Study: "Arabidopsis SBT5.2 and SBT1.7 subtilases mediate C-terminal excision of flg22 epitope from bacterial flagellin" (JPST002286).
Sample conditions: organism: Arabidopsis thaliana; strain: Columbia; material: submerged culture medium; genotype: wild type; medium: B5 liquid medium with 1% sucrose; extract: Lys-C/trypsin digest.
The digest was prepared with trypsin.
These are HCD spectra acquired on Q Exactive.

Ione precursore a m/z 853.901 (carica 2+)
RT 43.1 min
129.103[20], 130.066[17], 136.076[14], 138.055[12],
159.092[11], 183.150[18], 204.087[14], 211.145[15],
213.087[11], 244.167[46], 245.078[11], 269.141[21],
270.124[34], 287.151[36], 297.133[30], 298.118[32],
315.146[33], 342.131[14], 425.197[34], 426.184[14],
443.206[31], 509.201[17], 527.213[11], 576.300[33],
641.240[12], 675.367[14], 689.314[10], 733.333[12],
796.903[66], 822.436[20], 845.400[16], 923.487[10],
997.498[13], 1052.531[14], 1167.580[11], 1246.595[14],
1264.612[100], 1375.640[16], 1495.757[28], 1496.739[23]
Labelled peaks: 129.10 y1-H2O+, 159.09 immonium W, 213.09 int PD, 244.17 y2+, 245.08 int DE, 287.15 a2+, 297.13 b2-H2O+, 298.12 b2-NH3+, 315.15 b2+, 342.13 int PDE, 425.20 b3-H2O+, 443.21 b3+, 576.30 y6+, 675.37 y7+, 689.31 int PDETFV, 822.44 y8+, 845.40 prec-NH3++, 923.49 y9+, 1052.53 y10+, 1246.60 y12-H2O+, 1264.61 y12+, 1375.64 y13-NH3+
Candidate sequences:
- QWQPDETFVSSGTPK: 0.99
Molecular formula: C76H111N19O26
Calculated monoisotopic mass: 1705.7948 Da
Share of listed intensity explained: 61%
Bonds covered: 8 of 14
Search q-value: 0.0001
Protein match: At3g05990 (LLR3, Q9SFG3)
Precursor neutral mass: 1705.787 Da